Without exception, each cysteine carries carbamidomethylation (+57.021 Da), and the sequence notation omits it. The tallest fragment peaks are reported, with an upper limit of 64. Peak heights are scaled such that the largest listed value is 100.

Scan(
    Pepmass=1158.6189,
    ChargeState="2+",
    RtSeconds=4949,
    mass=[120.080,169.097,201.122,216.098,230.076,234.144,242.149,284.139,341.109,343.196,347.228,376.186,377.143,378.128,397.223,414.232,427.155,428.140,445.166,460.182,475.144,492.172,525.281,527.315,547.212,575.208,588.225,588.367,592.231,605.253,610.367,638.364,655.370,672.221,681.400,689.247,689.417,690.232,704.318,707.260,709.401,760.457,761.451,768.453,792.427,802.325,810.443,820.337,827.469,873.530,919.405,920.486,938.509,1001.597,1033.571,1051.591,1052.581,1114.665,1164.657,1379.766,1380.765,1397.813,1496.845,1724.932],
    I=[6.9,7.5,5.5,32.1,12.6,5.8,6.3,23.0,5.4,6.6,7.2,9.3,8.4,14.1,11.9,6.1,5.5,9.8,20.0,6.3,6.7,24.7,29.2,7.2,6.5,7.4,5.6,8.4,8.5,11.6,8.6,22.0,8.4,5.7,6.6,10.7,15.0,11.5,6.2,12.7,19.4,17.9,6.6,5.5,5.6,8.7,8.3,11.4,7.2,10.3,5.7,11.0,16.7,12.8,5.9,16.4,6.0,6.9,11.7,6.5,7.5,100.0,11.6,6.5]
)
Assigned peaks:
y2+ +SK 234.144
y3+ +I 347.228
y5+ +QL 588.367
y6+ +T 689.417
y7+ +A 760.457
y8+ +I 873.530
y9+ +Q 1001.597
y10+ +L 1114.665
y12+ +PW 1397.813
b2+ +SQ 216.098
b4+ +ND 445.166
b5+ +F 592.231
b6+ +D 707.260
b7+ +L 820.337
b8+ +V 919.405
y12-NH3+ 1380.765
b4-H2O+ 427.155
b4-NH3+ 428.140
b5-NH3+ 575.208
b6-H2O+ 689.247
b6-NH3+ 690.232
b7-H2O+ 802.325
int. IS 201.122
int. ND 230.076
int. LQ 242.149
int. PW 284.139
int. TQL 343.196
int. FDL 376.186
int. NDF 377.143
int. DFD 378.128
int. PWL 397.223
int. QIAT 414.232
int. NDFD 492.172
int. PWLQ 525.281
int. PWLQI 638.364
int. PWLQIA 709.401
Imm-F 120.080
Putative peptide: SQNDFDLVPWLQIATQLISK (prob. 99%)
PTMs: none; Elemental formula: C106H166N26O32; Precursor error: +3.1 ppm; Explained intensity: 71%; Backbone bonds with an ion: 14 of 19; Taxon: Homo sapiens; Precursor neutral mass: 2315.223 Da; Order not shown by the fragments: S1-Q2, N3-D4, P9-W10, Q16-L17, S19-K20

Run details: Species of origin: Homo sapiens. Recorded for this sample: clinical group: histologically normal; time: adult; material: B cells; extract: basic reversed-phase peptide fractionation; method: basic reversed-phase fractionation, LTQ Orbitrap Elite; fraction: 19. Digestion was done with trypsin. The fragments were produced by HCD.